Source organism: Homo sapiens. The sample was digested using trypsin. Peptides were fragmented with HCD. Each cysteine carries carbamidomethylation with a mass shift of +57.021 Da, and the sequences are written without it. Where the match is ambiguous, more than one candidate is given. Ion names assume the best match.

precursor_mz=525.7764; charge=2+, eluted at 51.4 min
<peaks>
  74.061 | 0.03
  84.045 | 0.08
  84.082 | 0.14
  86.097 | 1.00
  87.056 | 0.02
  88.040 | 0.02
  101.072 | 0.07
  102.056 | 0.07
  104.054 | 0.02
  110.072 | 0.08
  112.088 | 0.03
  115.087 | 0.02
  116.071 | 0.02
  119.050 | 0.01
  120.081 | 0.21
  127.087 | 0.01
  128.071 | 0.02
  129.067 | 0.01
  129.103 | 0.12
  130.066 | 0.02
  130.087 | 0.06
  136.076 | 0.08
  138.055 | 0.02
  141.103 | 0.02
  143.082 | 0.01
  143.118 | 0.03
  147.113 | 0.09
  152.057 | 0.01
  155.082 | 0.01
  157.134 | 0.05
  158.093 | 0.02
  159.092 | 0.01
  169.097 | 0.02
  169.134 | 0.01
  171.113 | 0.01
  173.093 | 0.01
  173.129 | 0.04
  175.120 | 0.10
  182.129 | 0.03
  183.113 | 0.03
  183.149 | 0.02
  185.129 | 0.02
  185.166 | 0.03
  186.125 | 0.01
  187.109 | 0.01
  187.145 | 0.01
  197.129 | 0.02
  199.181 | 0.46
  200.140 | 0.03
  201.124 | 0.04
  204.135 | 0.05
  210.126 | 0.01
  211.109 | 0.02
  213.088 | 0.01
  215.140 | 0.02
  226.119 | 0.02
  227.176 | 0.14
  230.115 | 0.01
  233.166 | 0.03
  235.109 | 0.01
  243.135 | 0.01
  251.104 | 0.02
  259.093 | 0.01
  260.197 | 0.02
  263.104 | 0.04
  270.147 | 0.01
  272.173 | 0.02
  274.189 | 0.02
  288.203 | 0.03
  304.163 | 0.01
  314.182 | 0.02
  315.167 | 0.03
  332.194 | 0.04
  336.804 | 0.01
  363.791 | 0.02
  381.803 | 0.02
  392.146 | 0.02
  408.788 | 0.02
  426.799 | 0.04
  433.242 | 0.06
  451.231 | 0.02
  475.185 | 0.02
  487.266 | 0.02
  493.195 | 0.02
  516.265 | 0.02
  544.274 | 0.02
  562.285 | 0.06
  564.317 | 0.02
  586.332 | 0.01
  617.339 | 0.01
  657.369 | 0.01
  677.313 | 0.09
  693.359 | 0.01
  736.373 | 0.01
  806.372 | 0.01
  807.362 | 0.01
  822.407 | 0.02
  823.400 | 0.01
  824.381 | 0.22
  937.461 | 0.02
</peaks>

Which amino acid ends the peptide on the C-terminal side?
It is lysine (K).

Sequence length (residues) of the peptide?
9 amino acid residues.

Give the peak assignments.
147.113 -> y1 +K; 204.135 -> y2 +G; 332.194 -> y3 +Q; 433.242 -> y4 +T; 562.285 -> y5 +E; 677.313 -> y6 +D; 824.381 -> y7 +F; 937.461 -> y8 +L; 227.176 -> b2 +LL; 129.103 -> y1-H2O; 130.087 -> y1-NH3; 186.125 -> y2-H2O; 187.109 -> y2-NH3; 314.182 -> y3-H2O; 315.167 -> y3-NH3; 544.274 -> y5-H2O; 806.372 -> y7-H2O; 807.362 -> y7-NH3; 199.181 -> a2; 230.115 -> internal TQ; 235.109 -> internal FD-CO; 263.104 -> internal FD; 392.146 -> internal FDE; 493.195 -> internal FDET; 74.061 -> T immonium; 84.045 -> E-H2O immonium; 84.082 -> K-NH3 immonium; 86.097 -> L/I immonium; 88.040 -> D immonium; 101.072 -> Q immonium; 102.056 -> E immonium; 120.081 -> F immonium

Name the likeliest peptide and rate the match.
1. LLFDETQGK	0.99

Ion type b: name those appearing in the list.
b2.